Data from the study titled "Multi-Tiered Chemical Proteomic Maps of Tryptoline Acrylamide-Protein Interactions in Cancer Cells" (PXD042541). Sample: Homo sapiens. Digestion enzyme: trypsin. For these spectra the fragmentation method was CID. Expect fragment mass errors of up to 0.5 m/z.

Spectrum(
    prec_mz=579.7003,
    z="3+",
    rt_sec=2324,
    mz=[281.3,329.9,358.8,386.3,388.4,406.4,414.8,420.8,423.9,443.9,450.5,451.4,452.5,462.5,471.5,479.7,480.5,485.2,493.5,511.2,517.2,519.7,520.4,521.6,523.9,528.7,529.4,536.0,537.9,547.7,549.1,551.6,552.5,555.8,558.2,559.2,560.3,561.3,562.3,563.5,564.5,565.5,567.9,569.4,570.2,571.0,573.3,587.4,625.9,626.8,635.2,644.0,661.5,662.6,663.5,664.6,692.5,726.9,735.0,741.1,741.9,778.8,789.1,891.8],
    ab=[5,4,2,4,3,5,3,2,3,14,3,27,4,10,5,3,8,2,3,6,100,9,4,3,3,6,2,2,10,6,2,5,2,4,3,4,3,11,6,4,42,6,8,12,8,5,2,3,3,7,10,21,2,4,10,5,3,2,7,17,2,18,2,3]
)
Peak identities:
451.4	y_1
564.5	y_2
663.5	y_3
778.8	y_4
891.8	y_5
517.2	y_8(3+)
537.9	b_7(2+)
644.0	b_9(2+)
635.2	b_9-18(2+)
452.5	y_1 M+1
565.5	y_2 M+1
664.6	y_3 M+1
ID: STPQK[+304.2071]LDVIK[+304.2071] (confidence 99%)
Monoisotopic mass: 1736.0693 Da; Error: +5.6 ppm; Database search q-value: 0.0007; Source protein: Serine/threonine-protein kinase Nek9 (NEK9, Q8TD19); Organism: Homo sapiens; Precursor neutral mass: 1736.079 Da; Residues whose order the peaks leave open: S1-T2, P3-K5